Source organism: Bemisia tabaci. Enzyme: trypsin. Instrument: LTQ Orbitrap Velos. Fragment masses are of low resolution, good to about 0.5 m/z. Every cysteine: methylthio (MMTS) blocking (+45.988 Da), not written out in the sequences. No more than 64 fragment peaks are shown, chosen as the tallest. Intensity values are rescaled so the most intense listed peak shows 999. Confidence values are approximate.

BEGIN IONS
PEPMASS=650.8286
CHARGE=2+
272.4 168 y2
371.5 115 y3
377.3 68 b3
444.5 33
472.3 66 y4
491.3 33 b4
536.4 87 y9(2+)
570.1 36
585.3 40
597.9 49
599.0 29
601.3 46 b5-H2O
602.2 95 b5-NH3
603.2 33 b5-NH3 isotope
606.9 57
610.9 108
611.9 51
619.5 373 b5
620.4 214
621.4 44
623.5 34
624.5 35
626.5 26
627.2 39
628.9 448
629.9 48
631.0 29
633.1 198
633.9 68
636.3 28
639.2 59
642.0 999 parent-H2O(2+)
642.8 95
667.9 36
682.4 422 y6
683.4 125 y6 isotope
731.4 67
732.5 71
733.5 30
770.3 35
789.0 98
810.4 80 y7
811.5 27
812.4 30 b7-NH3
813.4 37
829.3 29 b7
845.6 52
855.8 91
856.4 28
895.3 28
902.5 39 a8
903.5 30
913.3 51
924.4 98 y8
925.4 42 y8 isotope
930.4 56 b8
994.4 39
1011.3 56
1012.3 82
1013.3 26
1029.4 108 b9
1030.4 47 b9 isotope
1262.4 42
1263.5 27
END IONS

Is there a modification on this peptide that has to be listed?
No, there is none to report.

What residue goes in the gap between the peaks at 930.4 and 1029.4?
The gap is 99.0, which matches valine (V), residue mass 99.1.

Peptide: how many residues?
11 residues.

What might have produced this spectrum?
NDFNQPLTVPR, probability 0.90

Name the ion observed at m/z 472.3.
Ion y4 is the peak at m/z 472.3: the last 4 residues (TVPR), charge 1+.